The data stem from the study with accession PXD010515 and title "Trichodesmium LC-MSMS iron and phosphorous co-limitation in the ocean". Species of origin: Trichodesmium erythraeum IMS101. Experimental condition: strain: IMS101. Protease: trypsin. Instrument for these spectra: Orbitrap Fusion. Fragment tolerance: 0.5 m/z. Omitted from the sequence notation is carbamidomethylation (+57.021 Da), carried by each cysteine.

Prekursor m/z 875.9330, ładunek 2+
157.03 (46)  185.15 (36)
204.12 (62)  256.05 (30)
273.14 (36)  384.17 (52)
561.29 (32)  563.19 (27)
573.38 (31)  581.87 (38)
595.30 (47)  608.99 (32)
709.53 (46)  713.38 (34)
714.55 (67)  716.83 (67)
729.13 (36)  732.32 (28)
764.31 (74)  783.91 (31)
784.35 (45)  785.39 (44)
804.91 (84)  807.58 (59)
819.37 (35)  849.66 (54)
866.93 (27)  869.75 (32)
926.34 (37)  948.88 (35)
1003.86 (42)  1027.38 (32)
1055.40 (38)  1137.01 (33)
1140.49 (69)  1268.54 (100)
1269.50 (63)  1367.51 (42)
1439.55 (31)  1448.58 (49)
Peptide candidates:
1. AIAQVGAISAGNDEEVGK with a sodium ion in place of a proton (+21.982 Da); the site is not settled (prob. 0.90)
Source protein: Chaperonin GroEL 2 (groEL2, Q10WQ4)
Measured neutral mass: 1749.851 Da
Identified fragments:
157.03 (46)(a(2))  185.15 (36)(b(2))
204.12 (62)(y(2))  256.05 (30)(b(3))
273.14 (36)(n/a)  384.17 (52)(b(4))
561.29 (32)(y(5))  563.19 (27)(n/a)
573.38 (31)(n/a)  581.87 (38)(n/a)
595.30 (47)(n/a)  608.99 (32)(n/a)
709.53 (46)(n/a)  713.38 (34)(n/a)
714.55 (67)(n/a)  716.83 (67)(n/a)
729.13 (36)(n/a)  732.32 (28)(n/a)
764.31 (74)(n/a)  783.91 (31)(n/a)
784.35 (45)(y(16)++)  785.39 (44)(n/a)
804.91 (84)(n/a)  807.58 (59)(n/a)
819.37 (35)(n/a)  849.66 (54)(n/a)
866.93 (27)(parent-H2O++)  869.75 (32)(n/a)
926.34 (37)(n/a)  948.88 (35)(n/a)
1003.86 (42)(n/a)  1027.38 (32)(y(10))
1055.40 (38)(n/a)  1137.01 (33)(n/a)
1140.49 (69)(y(11))  1268.54 (100)(y(13))
1269.50 (63)(y(13) isotope)  1367.51 (42)(y(14))
1439.55 (31)(n/a)  1448.58 (49)(b(15))